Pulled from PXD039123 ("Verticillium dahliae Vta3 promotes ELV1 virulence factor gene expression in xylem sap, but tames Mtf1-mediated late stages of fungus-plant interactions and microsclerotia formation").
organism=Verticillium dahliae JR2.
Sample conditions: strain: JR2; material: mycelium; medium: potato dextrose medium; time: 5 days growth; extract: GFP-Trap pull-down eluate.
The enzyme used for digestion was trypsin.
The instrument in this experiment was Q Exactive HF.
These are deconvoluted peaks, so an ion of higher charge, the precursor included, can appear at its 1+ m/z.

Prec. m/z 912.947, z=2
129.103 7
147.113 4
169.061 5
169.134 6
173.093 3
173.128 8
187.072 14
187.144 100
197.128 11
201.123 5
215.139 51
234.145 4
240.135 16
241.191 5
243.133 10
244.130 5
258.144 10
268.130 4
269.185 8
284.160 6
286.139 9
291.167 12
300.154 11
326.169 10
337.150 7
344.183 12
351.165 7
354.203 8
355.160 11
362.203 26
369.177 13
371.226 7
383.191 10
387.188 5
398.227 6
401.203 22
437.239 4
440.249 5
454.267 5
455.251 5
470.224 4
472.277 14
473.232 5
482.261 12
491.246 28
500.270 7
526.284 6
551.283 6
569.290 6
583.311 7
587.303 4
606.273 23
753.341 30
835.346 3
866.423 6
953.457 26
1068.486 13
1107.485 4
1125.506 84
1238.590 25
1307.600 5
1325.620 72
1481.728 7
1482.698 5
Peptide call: TLEGVSIGDSLFDEAGSK
Posterior probability: 99%
Modified residues: none
Formula: C78H125N19O31
Calculated mass: 1823.8789 Da
Intensity explained: 83%
Backbone bonds with an ion: 16 of 17
Precursor neutral mass: 1823.879 Da
Order not fixed by the main ion series: T1-L2
Fragment matches: y1-H2O = 129.103; y1 = 147.113; internal EG-H2O = 169.061; internal SI-CO = 173.128; internal EG = 187.072; a2 = 187.144; b2-H2O = 197.128; internal SI = 201.123; b2 = 215.139; y2 = 234.145; internal SIG-H2O = 240.135; internal LE = 243.133; internal GVS = 244.130; internal SIG = 258.144; internal EGV-H2O = 268.130; internal EGV = 286.139; y3 = 291.167; internal LEG = 300.154; b3-H2O = 326.169; b3 = 344.183; y4 = 362.203; b4-H2O = 383.191; b4 = 401.203; a5 = 472.277; y5-H2O = 473.232; b5-H2O = 482.261; y5 = 491.246; b5 = 500.270; b6-H2O = 569.290; b6 = 587.303; y6 = 606.273; y7 = 753.341; y8 = 866.423; y9 = 953.457; y10 = 1068.486; y11-H2O = 1107.485; y11 = 1125.506; y12 = 1238.590; y13-H2O = 1307.600; y13 = 1325.620